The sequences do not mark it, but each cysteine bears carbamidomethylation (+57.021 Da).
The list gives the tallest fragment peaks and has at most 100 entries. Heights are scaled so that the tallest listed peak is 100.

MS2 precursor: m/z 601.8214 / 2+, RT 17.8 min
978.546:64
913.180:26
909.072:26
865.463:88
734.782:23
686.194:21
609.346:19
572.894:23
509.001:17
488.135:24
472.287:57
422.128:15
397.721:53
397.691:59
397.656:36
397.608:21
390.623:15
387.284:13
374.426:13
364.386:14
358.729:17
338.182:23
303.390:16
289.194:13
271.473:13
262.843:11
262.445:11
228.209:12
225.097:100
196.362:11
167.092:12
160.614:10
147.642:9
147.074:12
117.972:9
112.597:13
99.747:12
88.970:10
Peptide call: SHIQQHPVTR (90%)
Precursor mass error: -2.8 ppm | Cleavages seen: 4 of 9 | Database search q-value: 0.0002 | Protein: Ubiquitin carboxyl-terminal hydrolase (A0A3Q0KLB4) | Organism: Schistosoma mansoni
Assignments: 225.097 (b2), 338.182 (b3), 472.287 (y4), 609.346 (y5), 865.463 (y7), 978.546 (y8)

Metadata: Sample source (organism): Schistosoma mansoni. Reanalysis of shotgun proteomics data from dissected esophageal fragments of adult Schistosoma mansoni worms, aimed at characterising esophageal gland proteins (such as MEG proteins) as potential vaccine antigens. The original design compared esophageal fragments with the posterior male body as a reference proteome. Recorded for this sample: material: esophageal fragment of adult worm; time: adult, 45 days after mouse infection. Peptides were generated by digestion with trypsin. The instrument was Q Exactive HF.